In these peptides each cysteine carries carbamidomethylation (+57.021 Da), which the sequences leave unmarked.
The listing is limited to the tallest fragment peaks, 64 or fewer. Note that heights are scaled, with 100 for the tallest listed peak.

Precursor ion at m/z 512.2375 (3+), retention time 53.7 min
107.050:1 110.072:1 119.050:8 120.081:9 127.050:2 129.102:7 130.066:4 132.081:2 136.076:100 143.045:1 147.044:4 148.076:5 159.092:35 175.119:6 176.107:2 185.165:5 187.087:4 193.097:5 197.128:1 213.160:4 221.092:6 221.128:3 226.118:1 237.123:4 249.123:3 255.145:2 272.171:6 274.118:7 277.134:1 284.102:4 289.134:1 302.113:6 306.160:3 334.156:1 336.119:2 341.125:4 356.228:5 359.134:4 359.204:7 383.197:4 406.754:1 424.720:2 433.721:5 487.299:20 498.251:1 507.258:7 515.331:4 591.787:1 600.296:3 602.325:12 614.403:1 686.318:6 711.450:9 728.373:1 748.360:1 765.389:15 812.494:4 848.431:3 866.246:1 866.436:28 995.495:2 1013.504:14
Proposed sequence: YGDWFTYDKSPR (prob. 99%)
Modified residues: none | Calculated monoisotopic mass: 1533.6888 Da | Intensity explained: 78% | Bond coverage: 11 of 11 | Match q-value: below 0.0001 | Protein match: Phospholipase B-like (DPMN_083818, A0A9D4BIT9) | Residues: 395-406
Peak assignments:
immonium Y: 136.076
immonium W: 159.092
y7: 866.436
y4: 487.299
y6: 765.389
y8: 1013.504
y5: 602.325
immonium F: 120.081
y3: 359.204
y8^2: 507.258
internal-DW-28: 274.118
y1: 175.119
y11^2: 686.318
internal-DW: 302.113
y2: 272.171
b2: 221.092
y7^2: 433.721
a2: 193.097
y6^2: 383.197
internal-GDW: 359.134
internal-FT-28: 221.128
internal-FT: 249.123
y9^2: 600.296
internal-WF-28: 306.160
y7-18: 848.431
y7-18^2: 424.720
y8-18: 995.495
b3: 336.119
y2-17: 255.145
y8-18^2: 498.251
y9-17^2: 591.787
y6-17: 748.360
internal-WF: 334.156
Probably mixed in: LVTPVVLQR (2+), giving b2 213.160, y4 515.331, y5 614.403, y6 711.450, y7 812.494

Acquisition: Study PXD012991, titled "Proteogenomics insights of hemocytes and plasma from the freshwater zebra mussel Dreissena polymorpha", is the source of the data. organism=Dreissena polymorpha. Proteolysis was carried out with trypsin. Spectra from Q Exactive.